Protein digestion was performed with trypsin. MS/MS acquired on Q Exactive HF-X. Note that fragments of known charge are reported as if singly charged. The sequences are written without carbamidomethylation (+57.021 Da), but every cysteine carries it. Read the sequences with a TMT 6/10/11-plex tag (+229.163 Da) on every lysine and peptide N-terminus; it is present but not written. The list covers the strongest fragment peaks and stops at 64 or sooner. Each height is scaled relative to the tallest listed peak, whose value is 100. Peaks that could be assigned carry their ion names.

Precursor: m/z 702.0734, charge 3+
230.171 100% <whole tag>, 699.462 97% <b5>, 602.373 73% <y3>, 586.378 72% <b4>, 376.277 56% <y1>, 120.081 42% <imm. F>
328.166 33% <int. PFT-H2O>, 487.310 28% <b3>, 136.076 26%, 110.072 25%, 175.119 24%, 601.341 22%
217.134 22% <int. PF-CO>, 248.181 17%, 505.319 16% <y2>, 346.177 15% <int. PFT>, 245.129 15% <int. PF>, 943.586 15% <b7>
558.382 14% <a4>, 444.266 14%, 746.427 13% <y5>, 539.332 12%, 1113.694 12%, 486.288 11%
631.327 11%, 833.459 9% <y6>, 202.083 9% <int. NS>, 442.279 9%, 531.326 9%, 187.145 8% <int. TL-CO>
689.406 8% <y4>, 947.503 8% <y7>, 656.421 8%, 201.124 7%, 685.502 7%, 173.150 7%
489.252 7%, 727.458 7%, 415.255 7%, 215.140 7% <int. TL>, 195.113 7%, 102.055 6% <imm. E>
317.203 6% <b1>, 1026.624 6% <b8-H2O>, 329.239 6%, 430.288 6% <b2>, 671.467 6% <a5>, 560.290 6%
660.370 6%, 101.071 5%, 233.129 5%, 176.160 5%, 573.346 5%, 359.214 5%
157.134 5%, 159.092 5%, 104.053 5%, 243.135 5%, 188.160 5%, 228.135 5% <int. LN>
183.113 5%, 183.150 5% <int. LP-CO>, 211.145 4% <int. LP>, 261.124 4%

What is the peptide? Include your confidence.
SLGVLPFTLNSGSPEK
Est. probability: 99%